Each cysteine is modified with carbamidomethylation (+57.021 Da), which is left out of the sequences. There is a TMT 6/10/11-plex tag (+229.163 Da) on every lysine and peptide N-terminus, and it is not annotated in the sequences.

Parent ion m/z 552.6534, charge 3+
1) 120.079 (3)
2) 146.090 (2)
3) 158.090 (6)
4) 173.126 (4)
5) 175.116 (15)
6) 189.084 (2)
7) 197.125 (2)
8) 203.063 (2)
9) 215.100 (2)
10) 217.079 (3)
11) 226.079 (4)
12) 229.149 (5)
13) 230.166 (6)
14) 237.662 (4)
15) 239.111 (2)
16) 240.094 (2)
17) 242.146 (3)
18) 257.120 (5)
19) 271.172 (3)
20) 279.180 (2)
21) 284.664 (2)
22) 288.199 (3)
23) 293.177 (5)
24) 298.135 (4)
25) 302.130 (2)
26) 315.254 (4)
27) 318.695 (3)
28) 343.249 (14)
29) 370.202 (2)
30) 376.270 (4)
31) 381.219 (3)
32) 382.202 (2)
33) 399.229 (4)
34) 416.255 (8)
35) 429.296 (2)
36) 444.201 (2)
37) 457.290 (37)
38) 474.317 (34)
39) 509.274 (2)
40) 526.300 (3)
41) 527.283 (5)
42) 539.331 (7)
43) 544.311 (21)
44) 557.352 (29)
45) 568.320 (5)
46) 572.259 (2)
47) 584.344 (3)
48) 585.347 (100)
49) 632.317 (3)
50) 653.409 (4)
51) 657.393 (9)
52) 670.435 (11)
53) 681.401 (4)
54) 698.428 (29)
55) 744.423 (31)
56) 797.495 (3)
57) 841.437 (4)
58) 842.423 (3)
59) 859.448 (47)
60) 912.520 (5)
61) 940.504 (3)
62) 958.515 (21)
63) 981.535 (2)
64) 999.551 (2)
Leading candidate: LNQLVDSLQQLR, probability 99%
Formula: C69[13C]4H127N20[15N]O22; Calculated mass: 1654.9569 Da; Bonds covered: 11 of 11; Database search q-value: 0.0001; Species: Mus musculus; Stretches of unproven order: none
Annotated peaks:
1) 120.079 (3) "?"
2) 146.090 (2) "?"
3) 158.090 (6) "y1-NH3+"
4) 173.126 (4) "?"
5) 175.116 (15) "y1+"
6) 189.084 (2) "?"
7) 197.125 (2) "?"
8) 203.063 (2) "int. DS"
9) 215.100 (2) "int. VD"
10) 217.079 (3) "?"
11) 226.079 (4) "?"
12) 229.149 (5) "?"
13) 230.166 (6) "intact tag"
14) 237.662 (4) "?"
15) 239.111 (2) "?"
16) 240.094 (2) "?"
17) 242.146 (3) "int. QL"
18) 257.120 (5) "int. QQ"
19) 271.172 (3) "y2-NH3+"
20) 279.180 (2) "?"
21) 284.664 (2) "?"
22) 288.199 (3) "y2+"
23) 293.177 (5) "?"
24) 298.135 (4) "?"
25) 302.130 (2) "int. VDS"
26) 315.254 (4) "a1+"
27) 318.695 (3) "?"
28) 343.249 (14) "b1+"
29) 370.202 (2) "int. LQQ"
30) 376.270 (4) "?"
31) 381.219 (3) "?"
32) 382.202 (2) "?"
33) 399.229 (4) "y3-NH3+"
34) 416.255 (8) "y3+"
35) 429.296 (2) "a2+"
36) 444.201 (2) "int. DSLQ"
37) 457.290 (37) "b2+"
38) 474.317 (34) "?"
39) 509.274 (2) "?"
40) 526.300 (3) "y4-H2O+"
41) 527.283 (5) "y4-NH3+"
42) 539.331 (7) "?"
43) 544.311 (21) "y4+"
44) 557.352 (29) "a3+"
45) 568.320 (5) "b3-NH3+"
46) 572.259 (2) "?"
47) 584.344 (3) "?"
48) 585.347 (100) "b3+"
49) 632.317 (3) "?"
50) 653.409 (4) "?"
51) 657.393 (9) "y5+"
52) 670.435 (11) "a4+"
53) 681.401 (4) "b4-NH3+"
54) 698.428 (29) "b4+"
55) 744.423 (31) "y6+"
56) 797.495 (3) "b5+"
57) 841.437 (4) "y7-H2O+"
58) 842.423 (3) "y7-NH3+"
59) 859.448 (47) "y7+"
60) 912.520 (5) "b6+"
61) 940.504 (3) "y8-H2O+"
62) 958.515 (21) "y8+"
63) 981.535 (2) "b7-H2O+"
64) 999.551 (2) "b7+"

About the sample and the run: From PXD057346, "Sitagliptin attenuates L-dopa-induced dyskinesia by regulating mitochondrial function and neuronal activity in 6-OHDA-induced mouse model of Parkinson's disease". Organism of origin: Mus musculus. Sample conditions: run type: fraction series; material: striatum; mixed conditions: vehicle + L-dopa and sitagliptin + L-dopa; fraction: fraction 01. Digestion of the proteins employed trypsin. Acquired on Orbitrap Exploris 240 with HCD.